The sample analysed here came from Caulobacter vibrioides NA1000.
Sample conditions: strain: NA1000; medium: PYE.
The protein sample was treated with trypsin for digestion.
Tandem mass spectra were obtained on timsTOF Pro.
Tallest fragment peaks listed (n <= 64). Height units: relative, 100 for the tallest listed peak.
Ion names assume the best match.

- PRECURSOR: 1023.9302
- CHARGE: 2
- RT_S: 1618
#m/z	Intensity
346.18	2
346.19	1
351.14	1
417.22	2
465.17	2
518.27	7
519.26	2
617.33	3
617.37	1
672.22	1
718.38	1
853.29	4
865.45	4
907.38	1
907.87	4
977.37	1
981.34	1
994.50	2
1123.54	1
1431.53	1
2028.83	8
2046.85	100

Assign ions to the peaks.
346.18 (y3 +NGR), 417.22 (y4 +A), 518.27 (y5 +T), 617.33 (y6 +V), 718.38 (y7 +T), 865.45 (y8 +F), 994.50 (y9 +E), 1123.54 (y10 +E), 465.17 (b4), 853.29 (b8), 2046.85 (prec)

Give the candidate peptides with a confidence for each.
YADN[Deamidated]GSEDAEEFTVTANGR
Posterior probability: 90%
Lower-ranked matches: n/a

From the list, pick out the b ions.
b4 and b8.